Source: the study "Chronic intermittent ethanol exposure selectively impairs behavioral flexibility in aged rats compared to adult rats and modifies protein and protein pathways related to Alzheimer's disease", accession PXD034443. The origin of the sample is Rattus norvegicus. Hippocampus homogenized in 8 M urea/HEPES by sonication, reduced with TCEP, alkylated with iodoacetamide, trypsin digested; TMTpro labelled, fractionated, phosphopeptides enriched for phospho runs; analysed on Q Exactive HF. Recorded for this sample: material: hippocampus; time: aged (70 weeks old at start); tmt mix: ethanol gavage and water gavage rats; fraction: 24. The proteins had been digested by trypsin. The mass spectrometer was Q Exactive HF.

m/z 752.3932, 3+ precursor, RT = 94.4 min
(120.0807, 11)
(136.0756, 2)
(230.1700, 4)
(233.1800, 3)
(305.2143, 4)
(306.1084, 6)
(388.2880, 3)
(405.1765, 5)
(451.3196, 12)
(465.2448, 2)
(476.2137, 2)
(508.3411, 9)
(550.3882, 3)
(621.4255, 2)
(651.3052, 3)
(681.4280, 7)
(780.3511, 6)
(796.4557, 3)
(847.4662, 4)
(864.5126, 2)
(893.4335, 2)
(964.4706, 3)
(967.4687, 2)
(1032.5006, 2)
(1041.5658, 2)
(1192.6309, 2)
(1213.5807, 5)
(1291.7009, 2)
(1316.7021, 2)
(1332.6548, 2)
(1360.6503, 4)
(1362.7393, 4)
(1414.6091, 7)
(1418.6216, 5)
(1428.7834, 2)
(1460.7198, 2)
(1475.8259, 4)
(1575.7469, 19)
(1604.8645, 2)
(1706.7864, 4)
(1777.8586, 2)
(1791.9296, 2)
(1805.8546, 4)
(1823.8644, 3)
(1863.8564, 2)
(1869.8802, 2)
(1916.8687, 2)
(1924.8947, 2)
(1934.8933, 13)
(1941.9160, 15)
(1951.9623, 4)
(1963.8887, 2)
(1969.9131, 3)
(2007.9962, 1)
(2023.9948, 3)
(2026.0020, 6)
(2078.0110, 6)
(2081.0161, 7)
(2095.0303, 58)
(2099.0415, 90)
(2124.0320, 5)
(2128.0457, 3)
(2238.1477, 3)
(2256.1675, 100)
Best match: unidentified